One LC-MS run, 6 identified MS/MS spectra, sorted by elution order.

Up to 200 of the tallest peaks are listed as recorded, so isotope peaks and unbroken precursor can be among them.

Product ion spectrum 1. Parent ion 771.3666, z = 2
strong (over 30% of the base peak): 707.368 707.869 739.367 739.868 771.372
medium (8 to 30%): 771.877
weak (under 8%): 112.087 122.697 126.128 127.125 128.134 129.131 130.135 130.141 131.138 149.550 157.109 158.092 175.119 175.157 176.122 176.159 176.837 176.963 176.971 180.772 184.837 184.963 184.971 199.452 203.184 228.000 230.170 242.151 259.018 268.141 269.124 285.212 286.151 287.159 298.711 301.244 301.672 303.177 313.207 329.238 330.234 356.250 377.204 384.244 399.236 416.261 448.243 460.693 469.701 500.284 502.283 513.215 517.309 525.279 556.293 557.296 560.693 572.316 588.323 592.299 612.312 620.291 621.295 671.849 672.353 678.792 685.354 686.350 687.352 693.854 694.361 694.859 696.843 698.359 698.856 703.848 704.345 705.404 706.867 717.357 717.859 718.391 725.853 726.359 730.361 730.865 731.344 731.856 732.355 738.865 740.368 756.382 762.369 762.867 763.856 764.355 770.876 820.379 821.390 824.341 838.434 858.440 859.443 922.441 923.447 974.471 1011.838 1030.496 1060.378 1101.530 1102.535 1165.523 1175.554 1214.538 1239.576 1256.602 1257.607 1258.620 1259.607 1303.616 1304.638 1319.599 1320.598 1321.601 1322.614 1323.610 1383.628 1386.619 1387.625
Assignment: [TMT6plex]-M[Oxidation]AGDGM[Oxidation]NSTIQR (prob. 0.90)
Calculated monoisotopic mass: 1540.7177 Da
Bonds covered: 8 of 11
Protein's organism: Oceanidesulfovibrio marinus
Precursor neutral mass: 1540.719 Da
Residues whose order the peaks leave open: G3-D4, G5-M6, N7-S8
Peaks accounted for:
- y1 +R, 175.119
- y2 +Q, 303.177
- y3 +I, 416.261
- y4 +T, 517.309
- y6 +NS, 718.391
- y8 +GM[Oxidation], 922.441
- y11 +AGD, 1165.523
- b1 +[TMT6plex]-M[Oxidation], 377.204
- b2 +A, 448.243
- b4 +GD, 620.291
- b6 +GM[Oxidation], 824.341
- b10, 1239.576
- y1-H2O, 157.109
- y1-NH3, 158.092
- y2-NH3, 286.151
- y3-NH3, 399.236
- y4-NH3, 500.284
- y8-CH4SO, 858.440
- y10-CH4SO, 1030.496
- y11-CH4SO, 1101.530
- b2-CH4SO, 384.244
- b4-CH4SO, 556.293
- b10-CH4SO, 1175.554
- b11-CH4SO, 1303.616
- a4, 592.299
- prec-CH4SO²⁺, 739.367
- prec-H2O²⁺, 762.369
- prec-NH3²⁺, 762.867
- Imm-R-NH3, 112.087
- tag ion, 230.170
- reporter ion, 126.128
- reporter ion, 127.125
- reporter ion, 128.134
- reporter ion, 129.131
- reporter ion, 130.135
- reporter ion, 130.141
- reporter ion, 131.138
- y1+i, 176.122
- b4-CH4SO+i, 557.296
- b4+i, 621.295
- prec-CH4SO²⁺+i, 739.868
- prec-CH4SO²⁺+2i, 740.368
- y8-CH4SO+i, 859.443
- y8+i, 923.447
- y11-CH4SO+i, 1102.535

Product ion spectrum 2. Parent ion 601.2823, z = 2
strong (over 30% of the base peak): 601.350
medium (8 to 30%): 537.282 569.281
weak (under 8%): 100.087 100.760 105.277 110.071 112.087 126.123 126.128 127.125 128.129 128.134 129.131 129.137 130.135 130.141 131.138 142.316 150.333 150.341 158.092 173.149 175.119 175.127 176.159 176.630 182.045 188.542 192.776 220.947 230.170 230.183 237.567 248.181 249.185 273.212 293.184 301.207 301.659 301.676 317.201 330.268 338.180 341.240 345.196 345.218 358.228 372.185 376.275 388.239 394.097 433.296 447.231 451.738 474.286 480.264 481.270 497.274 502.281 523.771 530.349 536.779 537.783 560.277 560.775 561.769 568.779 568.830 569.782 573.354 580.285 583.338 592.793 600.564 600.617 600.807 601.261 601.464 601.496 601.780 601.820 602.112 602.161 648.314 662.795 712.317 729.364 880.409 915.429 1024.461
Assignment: [TMT6plex]-DYM[Oxidation]GPAM[Oxidation]R (prob. 0.90)
Calculated monoisotopic mass: 1200.5470 Da
Bonds covered: 4 of 7
Protein's organism: Oceanidesulfovibrio marinus
Precursor neutral mass: 1200.550 Da
Residues whose order the peaks leave open: Y2-G4, P5-A6
Peaks accounted for:
- y1 +R, 175.119
- b1 +[TMT6plex]-D, 345.196
- b4 +YM[Oxidation]G, 712.317
- b6 +PA, 880.409
- y1-NH3, 158.092
- b4-CH4SO, 648.314
- a1, 317.201
- a2, 480.264
- prec-CH4SO²⁺, 569.281
- Imm-R-NH3, 112.087
- tag ion, 230.170
- reporter ion, 126.123
- reporter ion, 126.128
- reporter ion, 127.125
- reporter ion, 128.129
- reporter ion, 128.134
- reporter ion, 129.131
- reporter ion, 129.137
- reporter ion, 130.135
- reporter ion, 130.141
- reporter ion, 131.138
- a2+i, 481.270
- prec-CH4SO²⁺+i, 569.782

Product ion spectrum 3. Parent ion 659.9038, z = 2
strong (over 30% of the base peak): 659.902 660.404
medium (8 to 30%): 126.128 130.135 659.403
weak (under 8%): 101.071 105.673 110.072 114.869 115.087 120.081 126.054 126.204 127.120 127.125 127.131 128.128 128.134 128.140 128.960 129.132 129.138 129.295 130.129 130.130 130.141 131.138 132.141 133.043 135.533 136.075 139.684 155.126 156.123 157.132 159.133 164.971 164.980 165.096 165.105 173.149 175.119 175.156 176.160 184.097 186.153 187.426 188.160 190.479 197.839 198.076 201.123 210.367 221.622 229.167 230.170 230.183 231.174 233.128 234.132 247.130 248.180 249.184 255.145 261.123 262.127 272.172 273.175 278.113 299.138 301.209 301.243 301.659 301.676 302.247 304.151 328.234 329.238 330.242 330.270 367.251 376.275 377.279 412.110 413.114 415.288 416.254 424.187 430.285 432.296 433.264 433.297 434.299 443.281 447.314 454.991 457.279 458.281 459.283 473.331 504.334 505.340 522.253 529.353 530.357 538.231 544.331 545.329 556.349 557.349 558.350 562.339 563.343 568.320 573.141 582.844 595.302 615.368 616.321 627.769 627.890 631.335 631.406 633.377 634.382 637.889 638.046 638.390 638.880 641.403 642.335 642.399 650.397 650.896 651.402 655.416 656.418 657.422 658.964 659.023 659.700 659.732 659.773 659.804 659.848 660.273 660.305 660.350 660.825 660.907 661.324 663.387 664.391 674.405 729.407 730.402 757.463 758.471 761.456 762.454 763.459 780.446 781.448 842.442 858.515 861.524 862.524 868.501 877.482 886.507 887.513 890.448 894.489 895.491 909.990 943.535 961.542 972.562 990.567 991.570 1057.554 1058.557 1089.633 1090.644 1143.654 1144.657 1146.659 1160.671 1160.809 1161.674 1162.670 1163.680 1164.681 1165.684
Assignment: [TMT6plex]-VEVVTEGK[TMT6plex] (prob. 0.99)
Calculated monoisotopic mass: 1317.7910 Da
Bonds covered: 7 of 7
Protein's organism: Oceanidesulfovibrio marinus
Precursor neutral mass: 1317.793 Da
Residues whose order the peaks leave open: none
Peaks accounted for:
- y1 +K[TMT6plex], 376.275
- y2 +G, 433.297
- y3 +E, 562.339
- y4 +T, 663.387
- y5 +V, 762.454
- y6 +V, 861.524
- y7 +E, 990.567
- b1 +[TMT6plex]-V, 329.238
- b2 +E, 458.281
- b3 +V, 557.349
- b4 +V, 656.418
- b5 +T, 757.463
- b6 +E, 886.507
- b7 +G, 943.535
- y2-H2O, 415.288
- y3-H2O, 544.331
- y7-H2O, 972.562
- b6-H2O, 868.501
- a1, 301.243
- a2, 430.285
- a3, 529.353
- a6, 858.515
- prec-H2O²⁺, 650.896
- prec²⁺, 659.902
- int(VT), 201.123
- tag ion, 230.170
- reporter ion, 126.128
- reporter ion, 127.120
- reporter ion, 127.125
- reporter ion, 127.131
- reporter ion, 128.128
- reporter ion, 128.134
- reporter ion, 128.140
- reporter ion, 129.132
- reporter ion, 129.138
- reporter ion, 130.129
- reporter ion, 130.130
- reporter ion, 130.135
- reporter ion, 130.141
- reporter ion, 131.138
- reporter ion+i, 132.141
- tag ion+i, 231.174
- a1+i, 302.247
- b1+i, 330.242
- y1+i, 377.279
- y2+i, 434.299
- b2+i, 459.283
- a3+i, 530.357
- b3+i, 558.350
- y3+i, 563.343
- prec-H2O²⁺+i, 651.402
- b4+i, 657.422
- y4+i, 664.391
- b5+i, 758.471
- y5+i, 763.459
- y6+i, 862.524
- b6+i, 887.513
- y7+i, 991.570

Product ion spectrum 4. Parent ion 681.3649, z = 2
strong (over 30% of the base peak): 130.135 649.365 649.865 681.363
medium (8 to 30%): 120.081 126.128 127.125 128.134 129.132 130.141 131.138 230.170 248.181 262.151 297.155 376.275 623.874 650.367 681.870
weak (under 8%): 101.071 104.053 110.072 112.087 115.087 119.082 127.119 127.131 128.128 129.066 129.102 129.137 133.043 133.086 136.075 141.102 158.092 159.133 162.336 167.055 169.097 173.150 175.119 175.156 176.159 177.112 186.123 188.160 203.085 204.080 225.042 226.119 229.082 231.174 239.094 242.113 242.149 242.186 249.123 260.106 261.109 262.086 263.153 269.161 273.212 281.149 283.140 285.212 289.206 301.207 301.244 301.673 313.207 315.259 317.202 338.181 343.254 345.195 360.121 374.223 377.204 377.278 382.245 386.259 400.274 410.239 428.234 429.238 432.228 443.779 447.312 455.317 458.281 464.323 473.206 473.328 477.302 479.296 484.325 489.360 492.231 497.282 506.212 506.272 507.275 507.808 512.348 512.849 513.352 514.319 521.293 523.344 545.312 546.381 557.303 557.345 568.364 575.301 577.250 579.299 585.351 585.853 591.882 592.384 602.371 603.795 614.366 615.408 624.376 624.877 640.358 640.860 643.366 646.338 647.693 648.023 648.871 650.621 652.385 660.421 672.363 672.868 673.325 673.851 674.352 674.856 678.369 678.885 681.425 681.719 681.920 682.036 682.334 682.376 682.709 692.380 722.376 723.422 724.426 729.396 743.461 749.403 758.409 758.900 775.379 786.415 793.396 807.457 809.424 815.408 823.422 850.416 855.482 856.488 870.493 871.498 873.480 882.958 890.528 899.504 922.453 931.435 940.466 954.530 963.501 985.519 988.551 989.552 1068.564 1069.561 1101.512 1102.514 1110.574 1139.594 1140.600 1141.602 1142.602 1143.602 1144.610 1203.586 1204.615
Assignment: [TMT6plex]-M[Oxidation]DFAEFK[TMT6plex] (prob. 0.90)
Calculated monoisotopic mass: 1360.7103 Da
Bonds covered: 6 of 6
Precursor neutral mass: 1360.715 Da
Residues whose order the peaks leave open: none
Peaks accounted for:
- y1 +K[TMT6plex], 376.275
- y2 +F, 523.344
- y3 +E, 652.385
- y4 +A, 723.422
- y5 +F, 870.493
- y6 +D, 985.519
- b1 +[TMT6plex]-M[Oxidation], 377.204
- b2 +D, 492.231
- b2-CH4SO, 428.234
- b3-CH4SO, 575.301
- b4-CH4SO, 646.338
- b5-CH4SO, 775.379
- b6-CH4SO, 922.453
- prec-CH4SO²⁺, 649.365
- prec-H2O²⁺, 672.363
- prec²⁺, 681.363
- Imm-M, 104.053
- Imm-F, 120.081
- tag ion, 230.170
- reporter ion, 126.128
- reporter ion, 127.119
- reporter ion, 127.125
- reporter ion, 127.131
- reporter ion, 128.128
- reporter ion, 128.134
- reporter ion, 129.132
- reporter ion, 129.137
- reporter ion, 130.135
- reporter ion, 130.141
- reporter ion, 131.138
- tag ion+i, 231.174
- y1+i, 377.278
- b2-CH4SO+i, 429.238
- prec-CH4SO²⁺+i, 649.865
- prec-CH4SO²⁺+2i, 650.367
- prec-H2O²⁺+i, 672.868
- prec²⁺+i, 681.870
- y4+i, 724.426
- y5+i, 871.498

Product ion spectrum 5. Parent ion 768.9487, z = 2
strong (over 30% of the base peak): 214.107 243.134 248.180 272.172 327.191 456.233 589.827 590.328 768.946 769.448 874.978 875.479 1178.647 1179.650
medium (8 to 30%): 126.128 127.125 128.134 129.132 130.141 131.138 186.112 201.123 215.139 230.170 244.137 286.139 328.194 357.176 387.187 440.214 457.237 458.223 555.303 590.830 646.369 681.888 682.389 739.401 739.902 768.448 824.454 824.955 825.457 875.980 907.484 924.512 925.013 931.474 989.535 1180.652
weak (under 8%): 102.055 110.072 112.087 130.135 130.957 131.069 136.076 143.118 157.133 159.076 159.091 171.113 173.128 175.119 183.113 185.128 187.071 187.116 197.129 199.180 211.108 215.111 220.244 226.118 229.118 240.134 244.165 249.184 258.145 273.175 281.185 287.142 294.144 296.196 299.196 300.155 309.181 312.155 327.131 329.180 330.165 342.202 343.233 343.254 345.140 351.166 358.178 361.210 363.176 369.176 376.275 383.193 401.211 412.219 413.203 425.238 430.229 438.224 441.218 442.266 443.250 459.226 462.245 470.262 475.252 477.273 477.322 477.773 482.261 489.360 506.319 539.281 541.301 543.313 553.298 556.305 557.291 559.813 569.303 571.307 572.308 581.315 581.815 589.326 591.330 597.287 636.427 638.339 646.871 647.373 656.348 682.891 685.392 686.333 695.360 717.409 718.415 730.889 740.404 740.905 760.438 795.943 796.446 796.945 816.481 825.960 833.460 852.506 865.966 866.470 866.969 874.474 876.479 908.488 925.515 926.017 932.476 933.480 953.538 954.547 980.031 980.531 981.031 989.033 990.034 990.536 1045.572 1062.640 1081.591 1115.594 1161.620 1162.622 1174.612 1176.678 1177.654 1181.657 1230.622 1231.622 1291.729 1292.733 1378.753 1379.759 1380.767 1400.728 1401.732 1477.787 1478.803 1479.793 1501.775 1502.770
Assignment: [TMT6plex]-MNPISEFIK[TMT6plex] (prob. 0.90)
Calculated monoisotopic mass: 1535.8787 Da
Bonds covered: 6 of 8
Protein's organism: Oceanidesulfovibrio marinus
Precursor neutral mass: 1535.883 Da
Residues whose order the peaks leave open: P3-I4, S5-E6
Peaks accounted for:
- y1 +K[TMT6plex], 376.275
- y2 +I, 489.360
- y3 +F, 636.427
- y5 +SE, 852.506
- y7 +PI, 1062.640
- y8 +N, 1176.678
- b1 +[TMT6plex]-M, 361.210
- b2 +N, 475.252
- b4 +PI, 685.392
- b8, 1161.620
- b2-NH3, 458.223
- prec-NH3²⁺, 760.438
- prec²⁺, 768.946
- Imm-E, 102.055
- tag ion, 230.170
- reporter ion, 126.128
- reporter ion, 127.125
- reporter ion, 128.134
- reporter ion, 129.132
- reporter ion, 130.135
- reporter ion, 130.141
- reporter ion, 131.138
- b2-NH3+i, 459.226
- prec²⁺+i, 769.448
- b8+i, 1162.622

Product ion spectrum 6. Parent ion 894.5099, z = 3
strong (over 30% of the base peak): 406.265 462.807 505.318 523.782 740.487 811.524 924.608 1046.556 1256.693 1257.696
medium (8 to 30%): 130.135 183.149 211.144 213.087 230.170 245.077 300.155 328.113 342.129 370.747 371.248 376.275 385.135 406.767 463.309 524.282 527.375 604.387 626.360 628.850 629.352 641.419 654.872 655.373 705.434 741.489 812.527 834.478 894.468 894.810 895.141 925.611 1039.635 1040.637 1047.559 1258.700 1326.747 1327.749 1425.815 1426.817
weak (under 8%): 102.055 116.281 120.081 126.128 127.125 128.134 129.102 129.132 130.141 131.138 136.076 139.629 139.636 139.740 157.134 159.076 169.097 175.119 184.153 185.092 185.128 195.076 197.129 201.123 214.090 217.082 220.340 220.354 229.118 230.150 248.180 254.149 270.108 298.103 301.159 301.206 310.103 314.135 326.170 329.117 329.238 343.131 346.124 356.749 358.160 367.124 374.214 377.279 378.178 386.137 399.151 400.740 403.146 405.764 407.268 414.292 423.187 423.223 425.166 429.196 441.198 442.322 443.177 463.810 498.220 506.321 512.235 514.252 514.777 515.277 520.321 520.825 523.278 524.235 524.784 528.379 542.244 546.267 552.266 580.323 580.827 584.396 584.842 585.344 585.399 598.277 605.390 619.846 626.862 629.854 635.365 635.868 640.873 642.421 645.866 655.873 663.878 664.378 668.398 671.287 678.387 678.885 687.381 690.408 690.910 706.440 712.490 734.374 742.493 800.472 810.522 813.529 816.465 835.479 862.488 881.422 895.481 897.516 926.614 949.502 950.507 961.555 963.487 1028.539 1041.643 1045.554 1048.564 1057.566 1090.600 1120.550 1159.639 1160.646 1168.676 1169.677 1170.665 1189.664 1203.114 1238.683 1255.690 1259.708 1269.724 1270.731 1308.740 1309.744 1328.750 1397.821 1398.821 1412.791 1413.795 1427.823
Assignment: [TMT6plex]-ALLGGVAIDETGVPLPDETVEK[TMT6plex] (prob. 0.99)
Calculated monoisotopic mass: 2680.4941 Da
Bonds covered: 21 of 21
Protein's organism: Oceanidesulfovibrio marinus
Precursor neutral mass: 2680.508 Da
Residues whose order the peaks leave open: none
Peaks accounted for:
- y1 +K[TMT6plex], 376.275
- y2 +E, 505.318
- y3 +V, 604.387
- y4 +T, 705.434
- y5 +E, 834.478
- y6 +D, 949.502
- y7 +P, 1046.556
- y7²⁺, 523.782
- y8 +L, 1159.639
- y8²⁺, 580.323
- y9 +P, 1256.693
- y9²⁺, 628.850
- y10²⁺ +V, 678.387
- y11 +G, 1412.791
- b1 +[TMT6plex]-A, 301.206
- b2 +L, 414.292
- b3 +L, 527.375
- b4 +G, 584.396
- b5 +G, 641.419
- b6 +V, 740.487
- b7 +A, 811.524
- b8 +I, 924.608
- b9 +D, 1039.635
- b10 +E, 1168.676
- b11 +T, 1269.724
- b12 +G, 1326.747
- b13 +V, 1425.815
- y5-H2O, 816.465
- y7-H2O, 1028.539
- y7-H2O²⁺, 514.777
- y9-H2O, 1238.683
- y9-H2O²⁺, 619.846
- b12-H2O, 1308.740
- a6, 712.490
- a13, 1397.821
- int(AI-CO), 157.134
- int(TG), 159.076
- int(PL-CO), 183.149
- int(PD-CO), 185.092
- int(AI), 185.128
- int(VP), 197.129
- int(TV), 201.123
- int(PL), 211.144
- int(PD), 213.087
- int(DE-CO), 217.082
- int(ID), 229.118
- int(DE), 245.077
- int(GVP), 254.149
- int(AID), 300.155
- int(LPD), 326.170
- int(DET-H2O), 328.113
- int(PDE), 342.129
- int(DET), 346.124
- int(IDE), 358.160
- int(DETG), 403.146
- int(VPLP), 407.268
- int(PLPD), 423.223
- int(AIDE), 429.196
- int(PDET), 443.177
- int(PDETV), 542.244
- int(PLPDE), 552.266
- int(PDETVE), 671.287
- Imm-E, 102.055
- tag ion, 230.170
- reporter ion, 126.128
- reporter ion, 127.125
- reporter ion, 128.134
- reporter ion, 129.132
- reporter ion, 130.135
- reporter ion, 130.141
- reporter ion, 131.138
- int(PL-CO)+i, 184.153
- int(PD)+i, 214.090
- int(AID)+i, 301.159
- int(DET-H2O)+i, 329.117
- int(PDE)+i, 343.131
- y1+i, 377.279
- y2+i, 506.321
- y7-H2O²⁺+i, 515.277
- y7²⁺+i, 524.282
- y7²⁺+2i, 524.784
- b3+i, 528.379
- y8²⁺+i, 580.827
- b4+i, 585.399
- y3+i, 605.390
- y9²⁺+i, 629.352
- y9²⁺+2i, 629.854
- b5+i, 642.421
- y10²⁺+i, 678.885
- y4+i, 706.440
- b6+i, 741.489
- b6+2i, 742.493
- b7+i, 812.527
- b7+2i, 813.529
- y5+i, 835.479
- b8+i, 925.611
- b8+2i, 926.614
- y6+i, 950.507
- b9+i, 1040.637
- b9+2i, 1041.643
- y7+i, 1047.559
- y7+2i, 1048.564
- y8+i, 1160.646
- b10+i, 1169.677
- y9+i, 1257.696
- y9+2i, 1258.700
- y9+3i, 1259.708
- b11+i, 1270.731
- b12-H2O+i, 1309.744
- b12+i, 1327.749
- b12+2i, 1328.750
- a13+i, 1398.821
- y11+i, 1413.795
- b13+i, 1426.817
- b13+2i, 1427.823
Likely also present: [TMT6plex]-LIENYVEVYC[Carbamidomethyl]DC[Carbamidomethyl]PLDVVAQR, 3+, precursor 895.45. Ions: y1 175.119, y3 374.214, y6 687.381, b5 862.488, y8 897.516, b6 961.555, b7 1090.600, b8 1189.664

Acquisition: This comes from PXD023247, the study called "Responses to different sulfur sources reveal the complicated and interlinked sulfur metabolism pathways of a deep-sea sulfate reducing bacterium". The biological source of the sample is Oceanidesulfovibrio marinus. Sample conditions: run type: fraction series; strain: CS1; material: cells. Enzyme used for proteolysis: trypsin. Acquired on Q Exactive Plus with HCD.